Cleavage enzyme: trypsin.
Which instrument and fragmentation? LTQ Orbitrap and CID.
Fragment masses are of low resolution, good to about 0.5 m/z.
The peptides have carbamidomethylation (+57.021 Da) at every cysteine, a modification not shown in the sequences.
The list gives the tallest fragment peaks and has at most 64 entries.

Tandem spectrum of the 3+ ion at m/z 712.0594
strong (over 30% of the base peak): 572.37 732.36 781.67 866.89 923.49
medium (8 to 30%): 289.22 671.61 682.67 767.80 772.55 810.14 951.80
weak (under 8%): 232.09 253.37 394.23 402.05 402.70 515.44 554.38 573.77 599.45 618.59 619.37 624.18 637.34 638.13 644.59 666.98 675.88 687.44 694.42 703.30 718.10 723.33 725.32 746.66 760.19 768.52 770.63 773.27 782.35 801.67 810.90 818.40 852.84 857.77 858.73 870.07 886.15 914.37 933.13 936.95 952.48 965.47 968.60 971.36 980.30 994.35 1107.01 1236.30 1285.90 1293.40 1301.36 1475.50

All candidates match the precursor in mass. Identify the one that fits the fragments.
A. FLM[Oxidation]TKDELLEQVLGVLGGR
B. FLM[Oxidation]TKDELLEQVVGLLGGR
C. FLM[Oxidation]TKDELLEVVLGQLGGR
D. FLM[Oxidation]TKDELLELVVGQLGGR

Select B (FLM[Oxidation]TKDELLEQVVGLLGGR).

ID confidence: secure, 99%
Interpreted peaks:
- y2, 232.09
- y3, 289.22
- y5, 515.44
- y6, 572.37
- b5, 637.34
- y7, 671.61
- b11^2, 682.67
- b12^2, 732.36
- y8, 770.63
- b13^2, 781.67
- b14^2, 810.14
- b15^2, 866.89
- b16^2, 923.49
- b17^2, 951.80